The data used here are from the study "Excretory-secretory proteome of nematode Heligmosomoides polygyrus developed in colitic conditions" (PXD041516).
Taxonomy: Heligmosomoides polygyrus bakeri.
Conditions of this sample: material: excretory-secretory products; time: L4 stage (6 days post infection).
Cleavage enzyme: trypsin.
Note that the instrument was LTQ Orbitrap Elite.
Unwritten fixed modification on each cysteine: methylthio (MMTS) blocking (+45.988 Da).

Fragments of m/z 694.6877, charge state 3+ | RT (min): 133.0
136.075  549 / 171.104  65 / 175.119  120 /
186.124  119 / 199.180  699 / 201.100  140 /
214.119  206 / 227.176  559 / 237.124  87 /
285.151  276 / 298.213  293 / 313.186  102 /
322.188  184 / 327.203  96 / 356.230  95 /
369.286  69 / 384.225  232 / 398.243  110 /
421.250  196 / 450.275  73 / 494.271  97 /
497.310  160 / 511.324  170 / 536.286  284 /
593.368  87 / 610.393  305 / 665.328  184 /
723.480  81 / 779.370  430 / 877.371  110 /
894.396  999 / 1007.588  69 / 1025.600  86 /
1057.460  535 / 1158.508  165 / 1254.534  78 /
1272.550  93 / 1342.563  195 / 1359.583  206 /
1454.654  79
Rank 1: LLAVNVLSNTYDNEDVFR
Est. probability: 99%
Mods: none; Monoisotopic mass: 2081.0429 Da; Mass error: -0.8 ppm; Explained intensity: 85%; Cleavages seen: 14 of 17; Specificity: one end was not made by the enzyme; Order taken from the database: V4-N5, D15-V16
Explained peaks:
- imm. Y, 136.075
- y1, 175.119
- internal VN-CO, 186.124
- a2, 199.180
- internal VN, 214.119
- b2, 227.176
- b3, 298.213
- internal VNV, 313.186
- y2, 322.188
- internal NVL, 327.203
- internal AVNV, 384.225
- internal LAVN, 398.243
- b5, 511.324
- y4, 536.286
- b6-NH3, 593.368
- b6, 610.393
- y5, 665.328
- b7, 723.480
- y6, 779.370
- y7-NH3, 877.371
- y7, 894.396
- b10-H2O, 1007.588
- b10, 1025.600
- y8, 1057.460
- y9, 1158.508
- y10-H2O, 1254.534
- y10, 1272.550
- y11-NH3, 1342.563
- y11, 1359.583
- y12-H2O, 1454.654